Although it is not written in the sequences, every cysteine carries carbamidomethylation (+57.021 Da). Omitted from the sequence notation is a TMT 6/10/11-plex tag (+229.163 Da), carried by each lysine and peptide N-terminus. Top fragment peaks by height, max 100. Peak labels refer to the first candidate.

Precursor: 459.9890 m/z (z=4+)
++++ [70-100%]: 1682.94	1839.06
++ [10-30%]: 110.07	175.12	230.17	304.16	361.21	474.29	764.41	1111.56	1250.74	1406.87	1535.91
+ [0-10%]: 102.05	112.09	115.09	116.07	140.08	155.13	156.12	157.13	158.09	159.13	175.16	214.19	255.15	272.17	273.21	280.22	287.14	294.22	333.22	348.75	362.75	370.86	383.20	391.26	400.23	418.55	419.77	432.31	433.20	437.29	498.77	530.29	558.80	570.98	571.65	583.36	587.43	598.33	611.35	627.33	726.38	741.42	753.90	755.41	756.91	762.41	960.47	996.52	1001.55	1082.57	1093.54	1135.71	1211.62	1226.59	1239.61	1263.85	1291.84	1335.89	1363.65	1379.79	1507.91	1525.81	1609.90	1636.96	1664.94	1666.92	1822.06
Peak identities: 175.12 y1 | 272.17 y2 | 400.23 y3 | 598.33 y5 | 1111.56 y9 | 1226.59 y10 | 1363.65 y11 | 361.21 b1 | 474.29 b2 | 611.35 b3 | 726.38 b4 | 996.52 b6 | 498.77 b6^2 | 370.86 b7^3 | 1239.61 b8 | 158.09 y1-NH3 | 255.15 y2-NH3 | 383.20 y3-NH3 | 1093.54 b7-NH3 | 333.22 a1 | 583.36 a3 | 1211.62 a8 | 102.05 E immonium | 110.07 H immonium | 112.09 R-NH3 immonium | 230.17 whole tag
Sequence: MLHDNRNEPTQPR (confidence 0.99)
PTMs: only the fixed ones | Theoretical neutral mass: 1835.9264 Da | Precursor error: +0.3 ppm | Share of listed intensity explained: 27% | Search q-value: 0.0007 | Source protein: PDZ and LIM domain protein 3 (PDLIM3, Q53GG5) | Neutral mass: 1835.927 Da | Stretches of unproven order: N5-R6, P9-T10

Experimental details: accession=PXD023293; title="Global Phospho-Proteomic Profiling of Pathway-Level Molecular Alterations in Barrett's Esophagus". The sample derives from Homo sapiens. Sample details: material: esophageal biopsy; multiplexed: Barrett's esophagus, paired adjacent normal and non-Barrett's control biopsies. Peptides were generated by digestion with trypsin. Run on Q Exactive HF-X. Fragment m/z values are singly charged equivalents where a charge could be assigned, and as recorded otherwise.